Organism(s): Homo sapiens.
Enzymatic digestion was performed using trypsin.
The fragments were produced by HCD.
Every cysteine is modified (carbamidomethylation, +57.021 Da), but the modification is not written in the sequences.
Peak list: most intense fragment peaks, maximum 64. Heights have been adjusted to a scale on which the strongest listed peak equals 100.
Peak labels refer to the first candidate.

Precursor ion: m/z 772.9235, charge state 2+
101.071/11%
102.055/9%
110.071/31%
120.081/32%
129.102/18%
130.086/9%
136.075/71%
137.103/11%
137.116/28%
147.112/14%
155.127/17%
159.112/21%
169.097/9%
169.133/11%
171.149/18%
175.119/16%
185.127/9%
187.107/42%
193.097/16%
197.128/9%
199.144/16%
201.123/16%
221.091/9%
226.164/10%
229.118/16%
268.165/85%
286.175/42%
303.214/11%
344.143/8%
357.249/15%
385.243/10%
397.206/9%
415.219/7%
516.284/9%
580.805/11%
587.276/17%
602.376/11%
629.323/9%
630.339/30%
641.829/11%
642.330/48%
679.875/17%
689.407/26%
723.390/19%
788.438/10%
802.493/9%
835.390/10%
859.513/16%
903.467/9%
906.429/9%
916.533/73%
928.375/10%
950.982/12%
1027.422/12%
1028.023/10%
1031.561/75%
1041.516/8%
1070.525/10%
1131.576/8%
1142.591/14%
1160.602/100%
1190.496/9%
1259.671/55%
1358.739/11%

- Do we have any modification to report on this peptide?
  No, none.

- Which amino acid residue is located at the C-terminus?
  That is lysine (K).

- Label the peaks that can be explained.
  - y1+ +K, 147.11
- y2+ +R, 303.21
- y4+ +WL, 602.38
- y5+ +S, 689.41
- y6+ +L, 802.49
- y7+ +G, 859.51
- y8+ +G, 916.53
- y9+ +D, 1031.56
- y9++, 516.28
- y10+ +E, 1160.60
- y10++, 580.81
- y11+ +V, 1259.67
- y11++, 630.34
- y12+ +V, 1358.74
- y12++, 679.88
- y13++ +S, 723.39
- b2+ +VS, 187.11
- b3+ +V, 286.18
- b4+ +V, 385.24
- y1-H2O+, 129.10
- y1-NH3+, 130.09
- y10-H2O+, 1142.59
- b2-H2O+, 169.10
- b3-H2O+, 268.17
- a2+, 159.11
- a4+, 357.25
- int VV-CO, 171.15
- int VV, 199.14
- int LS, 201.12
- int VE, 229.12
- int VED, 344.14
- int SVVE, 415.22
- imm. E, 102.06

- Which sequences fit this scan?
  VSVVEDGGLSWLRK
Estimated confidence: 99%
Next best: none found

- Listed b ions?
  b2, b3 and b4.

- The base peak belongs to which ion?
  m/z 1160.602 is due to y10+, that is, the last 10 residues (EDGGLSWLRK), charge 1+.

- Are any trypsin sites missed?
  1 skipped, after R13.

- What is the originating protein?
  CWF19-like protein 2 (CWF19L2, Q2TBE0), residues 222 to 235.